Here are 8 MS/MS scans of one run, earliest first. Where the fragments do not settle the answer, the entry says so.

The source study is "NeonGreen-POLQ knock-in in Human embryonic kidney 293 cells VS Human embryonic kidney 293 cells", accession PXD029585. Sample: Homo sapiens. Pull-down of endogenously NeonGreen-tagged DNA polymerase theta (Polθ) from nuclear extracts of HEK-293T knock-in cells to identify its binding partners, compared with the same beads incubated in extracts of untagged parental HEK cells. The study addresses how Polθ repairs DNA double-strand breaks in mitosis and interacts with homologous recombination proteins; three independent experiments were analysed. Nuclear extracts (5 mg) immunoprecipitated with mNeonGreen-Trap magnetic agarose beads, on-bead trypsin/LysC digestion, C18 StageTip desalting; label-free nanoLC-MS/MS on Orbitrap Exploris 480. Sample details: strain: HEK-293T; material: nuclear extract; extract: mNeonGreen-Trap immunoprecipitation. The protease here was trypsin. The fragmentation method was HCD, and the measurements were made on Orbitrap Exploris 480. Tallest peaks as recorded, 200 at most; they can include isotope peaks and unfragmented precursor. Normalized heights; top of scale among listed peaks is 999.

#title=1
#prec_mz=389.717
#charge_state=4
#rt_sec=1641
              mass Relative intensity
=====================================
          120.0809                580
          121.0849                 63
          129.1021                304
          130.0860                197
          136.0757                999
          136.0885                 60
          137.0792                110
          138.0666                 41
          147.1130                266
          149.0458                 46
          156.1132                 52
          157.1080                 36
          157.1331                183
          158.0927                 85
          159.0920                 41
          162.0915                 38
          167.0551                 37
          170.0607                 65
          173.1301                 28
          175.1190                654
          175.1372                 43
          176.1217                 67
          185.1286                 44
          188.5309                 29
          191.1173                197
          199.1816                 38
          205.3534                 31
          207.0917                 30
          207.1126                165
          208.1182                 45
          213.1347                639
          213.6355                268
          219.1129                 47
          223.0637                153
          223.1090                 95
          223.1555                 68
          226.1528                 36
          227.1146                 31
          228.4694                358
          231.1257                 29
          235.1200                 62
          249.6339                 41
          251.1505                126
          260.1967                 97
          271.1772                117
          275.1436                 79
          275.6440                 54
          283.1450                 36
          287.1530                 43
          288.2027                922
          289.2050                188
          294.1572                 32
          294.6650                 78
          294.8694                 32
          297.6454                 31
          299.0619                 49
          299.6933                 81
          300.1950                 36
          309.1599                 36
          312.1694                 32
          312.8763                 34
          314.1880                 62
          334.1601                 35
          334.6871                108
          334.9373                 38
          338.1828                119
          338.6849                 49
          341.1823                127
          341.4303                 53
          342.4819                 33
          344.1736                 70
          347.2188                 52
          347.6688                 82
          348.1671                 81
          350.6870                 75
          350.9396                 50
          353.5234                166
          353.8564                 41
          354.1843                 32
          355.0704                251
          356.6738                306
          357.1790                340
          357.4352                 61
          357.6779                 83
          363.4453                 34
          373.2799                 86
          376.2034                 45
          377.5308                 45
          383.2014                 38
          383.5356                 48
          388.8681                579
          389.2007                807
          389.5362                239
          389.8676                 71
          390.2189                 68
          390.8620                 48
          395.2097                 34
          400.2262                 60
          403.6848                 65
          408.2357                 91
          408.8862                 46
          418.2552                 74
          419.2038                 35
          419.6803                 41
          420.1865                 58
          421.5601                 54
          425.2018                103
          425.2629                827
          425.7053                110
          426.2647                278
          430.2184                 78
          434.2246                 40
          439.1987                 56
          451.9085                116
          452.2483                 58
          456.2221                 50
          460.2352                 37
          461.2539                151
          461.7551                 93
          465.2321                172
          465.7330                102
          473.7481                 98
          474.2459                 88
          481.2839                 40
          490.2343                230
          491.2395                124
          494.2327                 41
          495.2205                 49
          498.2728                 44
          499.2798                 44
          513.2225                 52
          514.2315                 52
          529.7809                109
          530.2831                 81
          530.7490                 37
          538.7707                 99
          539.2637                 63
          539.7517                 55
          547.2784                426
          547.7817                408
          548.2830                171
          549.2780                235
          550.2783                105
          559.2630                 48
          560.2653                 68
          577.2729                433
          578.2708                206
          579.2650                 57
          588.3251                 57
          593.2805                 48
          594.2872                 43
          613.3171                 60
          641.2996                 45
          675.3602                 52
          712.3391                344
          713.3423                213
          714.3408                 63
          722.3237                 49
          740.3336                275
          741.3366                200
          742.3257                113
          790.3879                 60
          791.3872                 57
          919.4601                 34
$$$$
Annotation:
175.1190  y1 +R
288.2027  y2 +L
425.2629  y3 +H
213.1347  y3^2
588.3251  y4 +Y
294.6650  y4^2
675.3602  y5 +S
338.1828  y5^2
157.1080  y1-H2O
158.0927  y1-NH3
271.1772  y2-NH3
408.2357  y3-NH3
129.1021  a2
136.0757  imm Y
159.0920  imm W
137.0792  imm Y+i
176.1217  y1+i
213.6355  y3^2+i
289.2050  y2+i
338.6849  y5^2+i
426.2647  y3+i
Peptide: GVTWGLGLPSYHLR
Reliability: low

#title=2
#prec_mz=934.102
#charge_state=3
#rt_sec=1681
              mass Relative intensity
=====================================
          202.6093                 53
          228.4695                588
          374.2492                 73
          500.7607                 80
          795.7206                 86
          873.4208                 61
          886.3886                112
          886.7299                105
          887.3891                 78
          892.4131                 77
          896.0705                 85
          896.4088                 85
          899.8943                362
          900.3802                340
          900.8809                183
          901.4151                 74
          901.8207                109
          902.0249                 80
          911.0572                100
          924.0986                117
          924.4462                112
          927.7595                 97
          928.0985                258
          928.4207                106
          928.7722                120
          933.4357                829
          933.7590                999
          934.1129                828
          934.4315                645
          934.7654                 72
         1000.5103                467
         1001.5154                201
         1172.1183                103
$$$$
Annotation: none
Peptide: not identified

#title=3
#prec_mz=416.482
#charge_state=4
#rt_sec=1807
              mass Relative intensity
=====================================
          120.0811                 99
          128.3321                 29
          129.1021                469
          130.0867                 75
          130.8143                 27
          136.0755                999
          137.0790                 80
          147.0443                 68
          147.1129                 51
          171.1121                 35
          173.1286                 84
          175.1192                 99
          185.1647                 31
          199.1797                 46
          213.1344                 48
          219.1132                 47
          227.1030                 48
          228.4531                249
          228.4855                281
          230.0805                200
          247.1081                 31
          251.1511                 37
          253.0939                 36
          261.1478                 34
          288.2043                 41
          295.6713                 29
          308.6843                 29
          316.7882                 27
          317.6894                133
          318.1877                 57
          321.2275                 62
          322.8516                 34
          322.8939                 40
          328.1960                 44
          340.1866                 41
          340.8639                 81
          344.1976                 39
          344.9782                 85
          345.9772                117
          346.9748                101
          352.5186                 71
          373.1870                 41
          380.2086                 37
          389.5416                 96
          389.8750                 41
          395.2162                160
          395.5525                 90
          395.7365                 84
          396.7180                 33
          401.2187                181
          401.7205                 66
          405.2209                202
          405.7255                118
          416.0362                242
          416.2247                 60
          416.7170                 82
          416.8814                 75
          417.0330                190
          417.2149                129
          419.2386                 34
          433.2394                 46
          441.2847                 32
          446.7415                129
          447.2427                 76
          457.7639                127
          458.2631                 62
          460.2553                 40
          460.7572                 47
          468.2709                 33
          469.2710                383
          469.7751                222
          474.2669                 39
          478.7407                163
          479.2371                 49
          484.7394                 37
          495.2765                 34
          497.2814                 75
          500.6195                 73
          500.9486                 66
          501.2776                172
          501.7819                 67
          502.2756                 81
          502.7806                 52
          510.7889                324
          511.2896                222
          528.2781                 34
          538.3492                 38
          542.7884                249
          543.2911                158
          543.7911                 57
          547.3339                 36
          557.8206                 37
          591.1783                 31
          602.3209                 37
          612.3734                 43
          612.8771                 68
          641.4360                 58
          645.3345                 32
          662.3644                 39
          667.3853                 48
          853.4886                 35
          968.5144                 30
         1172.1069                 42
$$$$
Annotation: none
Peptide: unassigned

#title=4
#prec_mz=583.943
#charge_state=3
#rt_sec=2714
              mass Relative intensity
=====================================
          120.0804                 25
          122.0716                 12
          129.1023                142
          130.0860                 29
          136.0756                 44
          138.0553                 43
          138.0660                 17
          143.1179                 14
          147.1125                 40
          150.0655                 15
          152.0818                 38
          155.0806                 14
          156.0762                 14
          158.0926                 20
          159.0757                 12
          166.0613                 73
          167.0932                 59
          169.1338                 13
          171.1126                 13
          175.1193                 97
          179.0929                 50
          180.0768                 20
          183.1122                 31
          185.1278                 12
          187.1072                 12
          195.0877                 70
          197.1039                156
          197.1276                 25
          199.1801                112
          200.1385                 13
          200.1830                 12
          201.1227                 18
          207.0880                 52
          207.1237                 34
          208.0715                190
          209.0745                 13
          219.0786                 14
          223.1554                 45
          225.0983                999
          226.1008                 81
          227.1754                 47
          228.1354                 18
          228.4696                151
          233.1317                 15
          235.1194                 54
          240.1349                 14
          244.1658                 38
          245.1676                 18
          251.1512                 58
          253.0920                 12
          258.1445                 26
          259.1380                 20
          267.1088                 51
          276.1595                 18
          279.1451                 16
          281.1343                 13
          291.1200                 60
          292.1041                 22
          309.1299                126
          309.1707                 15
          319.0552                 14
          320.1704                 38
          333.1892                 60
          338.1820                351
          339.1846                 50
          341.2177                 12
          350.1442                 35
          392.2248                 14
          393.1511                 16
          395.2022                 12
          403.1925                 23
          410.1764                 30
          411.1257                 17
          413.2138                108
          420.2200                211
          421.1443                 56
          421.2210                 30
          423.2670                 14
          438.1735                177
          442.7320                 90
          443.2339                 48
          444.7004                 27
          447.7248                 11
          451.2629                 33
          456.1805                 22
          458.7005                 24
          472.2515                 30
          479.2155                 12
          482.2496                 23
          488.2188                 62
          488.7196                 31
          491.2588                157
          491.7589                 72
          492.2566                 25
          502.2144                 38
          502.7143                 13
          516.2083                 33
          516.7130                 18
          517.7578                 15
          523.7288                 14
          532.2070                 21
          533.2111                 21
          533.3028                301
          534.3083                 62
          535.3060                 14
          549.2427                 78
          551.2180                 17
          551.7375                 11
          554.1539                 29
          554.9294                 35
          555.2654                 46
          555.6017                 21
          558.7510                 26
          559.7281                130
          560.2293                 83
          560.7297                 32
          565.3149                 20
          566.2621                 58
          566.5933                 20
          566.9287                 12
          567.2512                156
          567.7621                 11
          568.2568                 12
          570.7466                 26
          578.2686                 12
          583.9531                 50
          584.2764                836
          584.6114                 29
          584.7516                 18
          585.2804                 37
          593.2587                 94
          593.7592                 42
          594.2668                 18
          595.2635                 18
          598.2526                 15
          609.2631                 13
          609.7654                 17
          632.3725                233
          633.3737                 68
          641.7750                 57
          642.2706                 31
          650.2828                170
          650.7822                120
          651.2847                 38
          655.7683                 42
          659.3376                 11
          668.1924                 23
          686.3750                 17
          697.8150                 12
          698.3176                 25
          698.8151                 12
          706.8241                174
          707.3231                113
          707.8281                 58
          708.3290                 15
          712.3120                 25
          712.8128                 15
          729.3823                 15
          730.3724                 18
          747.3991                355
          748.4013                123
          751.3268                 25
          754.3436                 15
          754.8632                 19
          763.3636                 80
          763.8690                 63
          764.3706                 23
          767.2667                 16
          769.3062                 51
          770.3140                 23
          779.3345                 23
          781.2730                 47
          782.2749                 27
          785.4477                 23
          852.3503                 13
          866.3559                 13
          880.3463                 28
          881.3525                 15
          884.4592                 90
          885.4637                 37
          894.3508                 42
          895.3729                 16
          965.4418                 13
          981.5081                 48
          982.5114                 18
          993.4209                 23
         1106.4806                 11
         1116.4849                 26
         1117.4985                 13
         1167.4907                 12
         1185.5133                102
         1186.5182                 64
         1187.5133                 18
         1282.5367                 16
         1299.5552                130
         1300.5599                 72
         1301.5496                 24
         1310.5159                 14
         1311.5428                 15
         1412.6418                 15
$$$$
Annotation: none
Peptide: unknown

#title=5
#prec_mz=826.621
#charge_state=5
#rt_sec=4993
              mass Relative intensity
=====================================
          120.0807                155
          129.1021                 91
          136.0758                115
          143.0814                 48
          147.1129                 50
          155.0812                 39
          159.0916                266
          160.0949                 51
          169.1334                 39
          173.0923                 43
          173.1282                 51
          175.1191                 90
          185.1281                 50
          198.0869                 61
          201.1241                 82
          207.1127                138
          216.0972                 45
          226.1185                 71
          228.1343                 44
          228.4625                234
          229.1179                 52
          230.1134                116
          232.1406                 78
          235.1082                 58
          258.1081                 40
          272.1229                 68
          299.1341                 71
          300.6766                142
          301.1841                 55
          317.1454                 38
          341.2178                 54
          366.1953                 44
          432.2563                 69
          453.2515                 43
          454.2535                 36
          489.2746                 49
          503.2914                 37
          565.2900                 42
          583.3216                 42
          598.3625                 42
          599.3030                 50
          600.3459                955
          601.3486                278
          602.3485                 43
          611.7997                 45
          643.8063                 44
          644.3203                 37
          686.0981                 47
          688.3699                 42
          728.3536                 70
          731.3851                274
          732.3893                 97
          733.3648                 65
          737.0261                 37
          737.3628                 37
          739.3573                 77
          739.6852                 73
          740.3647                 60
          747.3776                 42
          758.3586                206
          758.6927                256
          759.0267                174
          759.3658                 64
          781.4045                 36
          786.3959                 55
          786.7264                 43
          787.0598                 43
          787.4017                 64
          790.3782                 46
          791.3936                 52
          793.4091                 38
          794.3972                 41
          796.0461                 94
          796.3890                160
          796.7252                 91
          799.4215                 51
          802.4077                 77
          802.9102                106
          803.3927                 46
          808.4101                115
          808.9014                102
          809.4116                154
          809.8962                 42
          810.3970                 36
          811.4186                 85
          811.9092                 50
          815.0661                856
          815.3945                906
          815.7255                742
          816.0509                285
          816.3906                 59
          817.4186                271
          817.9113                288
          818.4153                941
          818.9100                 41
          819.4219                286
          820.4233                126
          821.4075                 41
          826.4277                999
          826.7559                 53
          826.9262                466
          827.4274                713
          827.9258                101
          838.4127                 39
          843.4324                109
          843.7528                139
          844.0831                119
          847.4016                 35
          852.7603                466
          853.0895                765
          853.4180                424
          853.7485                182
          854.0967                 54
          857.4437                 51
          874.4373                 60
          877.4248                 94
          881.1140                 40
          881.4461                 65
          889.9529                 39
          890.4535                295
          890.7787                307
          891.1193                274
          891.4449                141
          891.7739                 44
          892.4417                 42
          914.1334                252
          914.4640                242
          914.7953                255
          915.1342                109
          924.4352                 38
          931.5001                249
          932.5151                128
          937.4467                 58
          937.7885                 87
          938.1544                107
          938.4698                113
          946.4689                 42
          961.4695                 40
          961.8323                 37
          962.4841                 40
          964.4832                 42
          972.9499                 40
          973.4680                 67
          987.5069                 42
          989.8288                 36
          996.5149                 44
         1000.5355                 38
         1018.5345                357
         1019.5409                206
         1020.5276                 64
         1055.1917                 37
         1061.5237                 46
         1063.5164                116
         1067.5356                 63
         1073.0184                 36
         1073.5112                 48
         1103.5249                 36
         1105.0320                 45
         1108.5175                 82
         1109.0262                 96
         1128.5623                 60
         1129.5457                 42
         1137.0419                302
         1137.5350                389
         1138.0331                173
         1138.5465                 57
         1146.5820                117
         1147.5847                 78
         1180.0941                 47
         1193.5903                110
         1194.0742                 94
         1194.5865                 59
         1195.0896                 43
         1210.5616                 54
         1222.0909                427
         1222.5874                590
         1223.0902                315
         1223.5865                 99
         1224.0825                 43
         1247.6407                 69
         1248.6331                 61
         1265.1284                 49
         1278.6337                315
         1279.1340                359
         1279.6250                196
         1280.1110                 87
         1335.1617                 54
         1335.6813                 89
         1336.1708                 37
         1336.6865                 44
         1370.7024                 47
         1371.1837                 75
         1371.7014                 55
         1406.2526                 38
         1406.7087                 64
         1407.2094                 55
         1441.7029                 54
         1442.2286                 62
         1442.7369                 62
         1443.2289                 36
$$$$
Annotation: none
Peptide: unassigned

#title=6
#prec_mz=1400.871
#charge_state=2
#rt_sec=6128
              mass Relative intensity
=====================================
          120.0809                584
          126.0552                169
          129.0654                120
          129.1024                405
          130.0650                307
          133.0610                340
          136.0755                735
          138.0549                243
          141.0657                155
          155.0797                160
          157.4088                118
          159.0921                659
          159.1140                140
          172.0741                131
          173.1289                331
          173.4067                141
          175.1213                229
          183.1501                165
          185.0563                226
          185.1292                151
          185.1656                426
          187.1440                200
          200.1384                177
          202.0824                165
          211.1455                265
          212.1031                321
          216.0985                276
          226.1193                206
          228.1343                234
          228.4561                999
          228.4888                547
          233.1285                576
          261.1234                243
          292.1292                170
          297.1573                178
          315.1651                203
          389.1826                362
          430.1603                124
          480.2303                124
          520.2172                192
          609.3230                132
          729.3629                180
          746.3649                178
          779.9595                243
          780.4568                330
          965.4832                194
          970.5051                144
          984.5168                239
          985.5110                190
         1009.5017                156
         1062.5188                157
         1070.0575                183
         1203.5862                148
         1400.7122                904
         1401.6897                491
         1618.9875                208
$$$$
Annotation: none
Peptide: no peptide assigned

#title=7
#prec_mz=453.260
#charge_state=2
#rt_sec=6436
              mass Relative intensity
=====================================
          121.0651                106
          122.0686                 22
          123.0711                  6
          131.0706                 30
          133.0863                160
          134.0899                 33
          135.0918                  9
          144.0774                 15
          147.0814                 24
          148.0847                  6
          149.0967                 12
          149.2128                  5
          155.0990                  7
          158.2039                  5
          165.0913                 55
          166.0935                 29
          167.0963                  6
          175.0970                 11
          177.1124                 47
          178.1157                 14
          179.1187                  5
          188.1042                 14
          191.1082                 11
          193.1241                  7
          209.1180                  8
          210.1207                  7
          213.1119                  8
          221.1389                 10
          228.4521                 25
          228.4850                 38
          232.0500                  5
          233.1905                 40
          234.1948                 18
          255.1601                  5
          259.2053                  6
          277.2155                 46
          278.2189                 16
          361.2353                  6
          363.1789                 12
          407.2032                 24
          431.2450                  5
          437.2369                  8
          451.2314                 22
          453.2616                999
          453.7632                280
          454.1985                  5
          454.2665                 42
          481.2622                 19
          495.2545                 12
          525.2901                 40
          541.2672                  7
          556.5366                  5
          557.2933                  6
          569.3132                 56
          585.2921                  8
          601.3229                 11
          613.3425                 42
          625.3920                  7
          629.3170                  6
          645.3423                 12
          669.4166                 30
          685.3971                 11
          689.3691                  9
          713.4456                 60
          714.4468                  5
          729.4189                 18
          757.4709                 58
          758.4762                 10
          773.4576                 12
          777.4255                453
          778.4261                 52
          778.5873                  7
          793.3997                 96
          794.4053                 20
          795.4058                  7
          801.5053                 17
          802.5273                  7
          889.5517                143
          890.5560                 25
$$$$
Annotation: none
Peptide: no reliable match

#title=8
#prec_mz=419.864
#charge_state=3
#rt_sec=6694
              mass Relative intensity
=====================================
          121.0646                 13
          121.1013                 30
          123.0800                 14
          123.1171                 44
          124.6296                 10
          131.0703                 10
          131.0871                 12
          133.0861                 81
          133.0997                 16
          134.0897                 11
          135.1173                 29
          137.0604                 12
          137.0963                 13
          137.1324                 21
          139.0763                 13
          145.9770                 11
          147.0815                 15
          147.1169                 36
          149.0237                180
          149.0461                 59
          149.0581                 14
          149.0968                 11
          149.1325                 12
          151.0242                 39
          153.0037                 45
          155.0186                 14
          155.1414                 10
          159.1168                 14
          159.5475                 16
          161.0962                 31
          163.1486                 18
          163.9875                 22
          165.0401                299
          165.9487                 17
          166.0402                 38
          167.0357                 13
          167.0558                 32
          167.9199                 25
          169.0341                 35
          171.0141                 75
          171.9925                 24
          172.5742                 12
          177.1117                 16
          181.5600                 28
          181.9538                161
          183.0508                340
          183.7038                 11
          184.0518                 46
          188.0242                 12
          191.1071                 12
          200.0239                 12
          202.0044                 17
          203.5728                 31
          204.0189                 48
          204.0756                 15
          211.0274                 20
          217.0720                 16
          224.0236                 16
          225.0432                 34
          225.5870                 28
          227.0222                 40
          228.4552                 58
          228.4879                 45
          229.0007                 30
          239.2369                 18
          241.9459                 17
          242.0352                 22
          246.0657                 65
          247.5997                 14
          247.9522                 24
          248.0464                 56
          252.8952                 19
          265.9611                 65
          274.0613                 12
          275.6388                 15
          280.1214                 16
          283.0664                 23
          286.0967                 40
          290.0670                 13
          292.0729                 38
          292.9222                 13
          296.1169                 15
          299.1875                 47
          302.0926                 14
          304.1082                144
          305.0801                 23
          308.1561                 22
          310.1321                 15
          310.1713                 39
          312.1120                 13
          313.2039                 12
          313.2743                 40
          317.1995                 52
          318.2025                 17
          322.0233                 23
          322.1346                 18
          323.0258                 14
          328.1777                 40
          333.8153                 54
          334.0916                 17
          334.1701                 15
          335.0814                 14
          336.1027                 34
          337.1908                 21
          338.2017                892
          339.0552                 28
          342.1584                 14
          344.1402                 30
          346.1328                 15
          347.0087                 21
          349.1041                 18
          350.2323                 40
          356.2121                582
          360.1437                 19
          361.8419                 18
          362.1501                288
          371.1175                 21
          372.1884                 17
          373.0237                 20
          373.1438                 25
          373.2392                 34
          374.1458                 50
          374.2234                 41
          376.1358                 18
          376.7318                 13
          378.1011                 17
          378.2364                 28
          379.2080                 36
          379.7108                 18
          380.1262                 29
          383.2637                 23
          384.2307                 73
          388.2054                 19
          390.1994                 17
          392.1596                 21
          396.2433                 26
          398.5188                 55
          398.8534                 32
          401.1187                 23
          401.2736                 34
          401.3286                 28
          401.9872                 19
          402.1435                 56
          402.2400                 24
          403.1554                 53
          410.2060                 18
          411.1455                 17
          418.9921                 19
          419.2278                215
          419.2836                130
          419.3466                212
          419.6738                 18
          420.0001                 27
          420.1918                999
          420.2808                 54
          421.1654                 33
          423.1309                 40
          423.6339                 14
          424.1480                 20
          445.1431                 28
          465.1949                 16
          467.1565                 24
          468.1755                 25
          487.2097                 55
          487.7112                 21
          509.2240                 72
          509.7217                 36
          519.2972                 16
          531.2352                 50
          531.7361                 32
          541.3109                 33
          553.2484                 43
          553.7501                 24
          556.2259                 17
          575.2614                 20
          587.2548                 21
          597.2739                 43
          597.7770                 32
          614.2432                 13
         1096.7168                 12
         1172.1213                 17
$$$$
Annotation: none
Peptide: unidentified